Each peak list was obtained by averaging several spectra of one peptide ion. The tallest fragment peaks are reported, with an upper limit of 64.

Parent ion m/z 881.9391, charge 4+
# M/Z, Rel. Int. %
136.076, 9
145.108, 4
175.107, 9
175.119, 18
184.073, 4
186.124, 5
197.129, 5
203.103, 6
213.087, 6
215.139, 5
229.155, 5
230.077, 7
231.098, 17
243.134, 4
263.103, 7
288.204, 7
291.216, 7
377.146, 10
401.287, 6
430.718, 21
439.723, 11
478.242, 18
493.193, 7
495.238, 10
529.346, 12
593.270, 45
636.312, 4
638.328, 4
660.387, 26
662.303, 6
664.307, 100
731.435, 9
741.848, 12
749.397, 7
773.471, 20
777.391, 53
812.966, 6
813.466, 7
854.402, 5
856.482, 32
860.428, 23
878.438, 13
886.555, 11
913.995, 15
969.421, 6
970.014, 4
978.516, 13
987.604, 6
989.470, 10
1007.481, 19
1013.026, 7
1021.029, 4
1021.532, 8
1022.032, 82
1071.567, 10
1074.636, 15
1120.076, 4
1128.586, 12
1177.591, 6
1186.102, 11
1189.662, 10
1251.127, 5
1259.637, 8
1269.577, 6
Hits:
  (itraq4)-AFDDAITEFDNVSEDSYK(itraq4)DSTLIMQLLR (very high)
PTMs: an iTRAQ 4-plex tag on the N-terminus and an iTRAQ 4-plex tag on K18; Monoisotopic mass: 3523.7272 Da; Intensity explained: 86%; Stretches of unproven order: A1-D3
Assignments: b5 (664.31), y16^2 (1022.03), b6 (777.39), b4 (593.27), y13^2 (856.48), y5 (660.39), b7-18 (860.43), y6 (773.47), b8 (1007.48), b3 (478.24), y1 (175.12), internal-TE (231.10), y14^2 (914.00), y9 (1074.64), b7 (878.44), y15^2 (978.52), y18^2 (1128.59), y4 (529.35), y19^2 (1186.10), y7 (886.56), y17^2 (1071.57), b8-18 (989.47), y10 (1189.66), internal-FDN (377.15), y11^2 (731.44), imm Y (136.08), y20^2 (1259.64), y2 (288.20), y12^2+i (813.47), internal-DN (230.08), a6 (749.40), internal-FD (263.10), internal-TEFD (493.19), y16-18^2 (1013.03), y12^2 (812.97), internal-TE-18 (213.09), internal-TE-28 (203.10), b10 (1269.58), y3 (401.29), y19-17^2 (1177.59), y8 (987.60), internal-IT (215.14), internal-IT-18 (197.13), y20-17^2 (1251.13), whole tag (145.11), a5 (636.31), y18-17^2 (1120.08), internal-DSYK(itraq4) (638.33)

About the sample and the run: Material from Plasmodium falciparum was analysed. Fragmentation technique: HCD.